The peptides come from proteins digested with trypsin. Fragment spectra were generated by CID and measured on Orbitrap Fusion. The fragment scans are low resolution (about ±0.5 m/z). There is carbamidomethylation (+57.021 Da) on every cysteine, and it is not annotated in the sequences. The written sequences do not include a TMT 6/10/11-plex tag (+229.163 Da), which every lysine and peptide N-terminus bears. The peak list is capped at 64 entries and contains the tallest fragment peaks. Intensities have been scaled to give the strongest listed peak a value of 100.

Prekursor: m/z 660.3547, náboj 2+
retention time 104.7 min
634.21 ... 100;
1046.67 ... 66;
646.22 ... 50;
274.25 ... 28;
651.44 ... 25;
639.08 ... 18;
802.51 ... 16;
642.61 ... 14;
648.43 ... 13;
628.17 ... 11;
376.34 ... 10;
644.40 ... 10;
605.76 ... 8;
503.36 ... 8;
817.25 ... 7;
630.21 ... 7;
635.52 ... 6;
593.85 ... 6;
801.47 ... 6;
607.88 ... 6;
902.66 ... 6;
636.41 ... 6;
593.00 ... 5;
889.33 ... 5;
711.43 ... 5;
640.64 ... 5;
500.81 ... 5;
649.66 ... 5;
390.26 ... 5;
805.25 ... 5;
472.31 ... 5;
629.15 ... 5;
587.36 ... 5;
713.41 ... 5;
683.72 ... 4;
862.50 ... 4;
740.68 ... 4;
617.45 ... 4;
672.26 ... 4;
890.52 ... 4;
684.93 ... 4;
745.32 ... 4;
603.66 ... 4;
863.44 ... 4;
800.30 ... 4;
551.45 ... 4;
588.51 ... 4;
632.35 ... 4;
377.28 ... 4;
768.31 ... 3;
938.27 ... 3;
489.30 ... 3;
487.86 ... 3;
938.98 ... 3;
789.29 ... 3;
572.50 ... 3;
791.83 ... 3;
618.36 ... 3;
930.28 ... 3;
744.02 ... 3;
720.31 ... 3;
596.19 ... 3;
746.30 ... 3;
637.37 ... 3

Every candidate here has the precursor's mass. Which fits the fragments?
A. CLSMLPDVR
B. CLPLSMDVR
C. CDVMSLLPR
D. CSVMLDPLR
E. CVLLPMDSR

B, peptide CLPLSMDVR. How many b and y ions does each candidate match? 6 for A, 9 for B, 2 for C, 3 for D and 5 for E.

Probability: 0.98
Fragment matches: 274.25 y2; 390.26 b1; 572.50 a3; 651.44 prec-H2O^2; 713.41 b4; 1046.67 b7